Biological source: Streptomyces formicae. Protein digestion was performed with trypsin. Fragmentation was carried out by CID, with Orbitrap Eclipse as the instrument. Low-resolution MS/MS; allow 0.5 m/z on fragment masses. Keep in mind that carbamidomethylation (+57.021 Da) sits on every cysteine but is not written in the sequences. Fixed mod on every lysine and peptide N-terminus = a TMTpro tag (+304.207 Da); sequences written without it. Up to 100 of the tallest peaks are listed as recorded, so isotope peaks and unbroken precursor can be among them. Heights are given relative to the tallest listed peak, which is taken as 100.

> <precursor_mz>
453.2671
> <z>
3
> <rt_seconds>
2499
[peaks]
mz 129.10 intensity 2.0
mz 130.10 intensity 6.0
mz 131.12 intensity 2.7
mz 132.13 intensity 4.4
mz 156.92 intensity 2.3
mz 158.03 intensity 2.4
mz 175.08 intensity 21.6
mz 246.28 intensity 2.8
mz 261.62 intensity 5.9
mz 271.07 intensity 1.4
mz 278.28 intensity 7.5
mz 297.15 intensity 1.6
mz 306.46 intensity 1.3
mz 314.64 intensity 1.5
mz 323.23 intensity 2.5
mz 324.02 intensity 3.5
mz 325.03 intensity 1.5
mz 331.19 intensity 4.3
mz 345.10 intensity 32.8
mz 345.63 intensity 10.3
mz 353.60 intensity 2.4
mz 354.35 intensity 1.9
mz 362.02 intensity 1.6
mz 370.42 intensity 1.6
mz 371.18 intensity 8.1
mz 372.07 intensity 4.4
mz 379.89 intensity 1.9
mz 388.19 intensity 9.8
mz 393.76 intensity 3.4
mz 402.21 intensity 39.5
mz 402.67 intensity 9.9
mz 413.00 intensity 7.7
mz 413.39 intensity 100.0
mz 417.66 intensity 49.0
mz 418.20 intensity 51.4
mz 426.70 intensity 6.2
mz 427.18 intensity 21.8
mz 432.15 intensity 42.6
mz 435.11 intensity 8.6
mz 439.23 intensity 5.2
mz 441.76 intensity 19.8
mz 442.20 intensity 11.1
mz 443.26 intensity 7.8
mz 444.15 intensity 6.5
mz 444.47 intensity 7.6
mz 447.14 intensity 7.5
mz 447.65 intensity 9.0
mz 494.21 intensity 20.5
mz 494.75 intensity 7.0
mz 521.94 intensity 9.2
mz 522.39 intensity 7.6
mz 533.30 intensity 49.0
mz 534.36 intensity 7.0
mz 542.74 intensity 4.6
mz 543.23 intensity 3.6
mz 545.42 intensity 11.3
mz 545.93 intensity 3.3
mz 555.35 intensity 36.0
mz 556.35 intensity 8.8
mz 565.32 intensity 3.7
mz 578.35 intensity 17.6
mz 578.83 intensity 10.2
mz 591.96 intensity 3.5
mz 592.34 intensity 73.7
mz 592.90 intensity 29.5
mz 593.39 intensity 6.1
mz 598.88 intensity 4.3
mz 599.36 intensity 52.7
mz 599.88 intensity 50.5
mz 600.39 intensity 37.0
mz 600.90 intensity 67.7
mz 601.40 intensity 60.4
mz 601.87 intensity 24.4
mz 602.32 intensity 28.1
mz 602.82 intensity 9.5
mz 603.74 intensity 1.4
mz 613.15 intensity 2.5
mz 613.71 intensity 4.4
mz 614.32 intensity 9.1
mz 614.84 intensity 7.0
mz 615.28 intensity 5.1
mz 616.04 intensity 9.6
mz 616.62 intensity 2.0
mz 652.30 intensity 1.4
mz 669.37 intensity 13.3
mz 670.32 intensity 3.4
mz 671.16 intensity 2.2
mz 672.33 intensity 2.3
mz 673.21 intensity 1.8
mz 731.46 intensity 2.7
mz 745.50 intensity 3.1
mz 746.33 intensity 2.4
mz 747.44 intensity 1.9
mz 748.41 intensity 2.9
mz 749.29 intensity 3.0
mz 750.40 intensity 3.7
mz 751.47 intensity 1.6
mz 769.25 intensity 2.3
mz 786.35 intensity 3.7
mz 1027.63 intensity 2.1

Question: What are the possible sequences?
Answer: {"IDRNPSPVR": "99%"}

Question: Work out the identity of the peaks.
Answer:
ion	m/z
y1	175.08
y3	371.18
y5	555.35
y5^2	278.28
y6	669.37
y7^2	413.39
b1	418.20
b2	533.30
b3^2	345.10
b4^2	402.21
b6^2	494.21
b7^2	542.74
b8^2	592.34
y1-NH3	158.03
b3-NH3	672.33
b5-H2O^2	441.76
b2+i	534.36
y5+i	556.35
y6+i	670.32

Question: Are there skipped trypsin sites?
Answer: Count: 1. Location: after R3.

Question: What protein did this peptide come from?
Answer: Anti-anti-sigma factor, putative (KY5_6427, A0A291QJ21), residues 52 to 60.

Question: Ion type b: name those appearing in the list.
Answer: b1, b2, b3, b4, b6, b7 and b8.